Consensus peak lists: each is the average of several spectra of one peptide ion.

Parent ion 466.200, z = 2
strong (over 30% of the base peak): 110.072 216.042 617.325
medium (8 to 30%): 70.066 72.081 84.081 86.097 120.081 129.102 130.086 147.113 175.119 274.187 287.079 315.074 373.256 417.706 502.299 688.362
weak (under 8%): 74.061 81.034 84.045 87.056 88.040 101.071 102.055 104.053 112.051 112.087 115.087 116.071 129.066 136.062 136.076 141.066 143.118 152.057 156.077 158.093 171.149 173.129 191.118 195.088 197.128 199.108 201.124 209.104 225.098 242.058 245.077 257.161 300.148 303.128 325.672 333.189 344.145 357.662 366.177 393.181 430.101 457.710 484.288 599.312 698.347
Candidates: {"Y(ph)ADEVVR": "confident, 99%"}
Modifications: phosphorylation on Y1
Monoisotopic mass: 930.3848 Da
Matched intensity: 57%
Bond coverage: 6 of 6
From protein: Large ribosomal subunit protein uL6 (rplF, P0AG55)
Protein's organism: Escherichia coli
Order not fixed by the main ion series: none
Assignments:
ion	m/z
y1 +R	175.119
y2 +V	274.187
y3 +V	373.256
y4 +E	502.299
y5 +D	617.325
y6 +A	688.362
b2 +Y(ph)A	315.074
b3 +D	430.101
y1-NH3	158.093
y2-NH3	257.161
y4-H2O	484.288
y5-H2O	599.312
a1	216.042
a2	287.079
DE internal	245.077
DEV internal	344.145
imm. V	72.081
imm. E-H2O	84.045
imm. D	88.040
imm. E	102.055
imm. R-NH3	112.087
imm. Y	136.076

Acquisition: Taxon: Escherichia coli. Ions fragmented via HCD.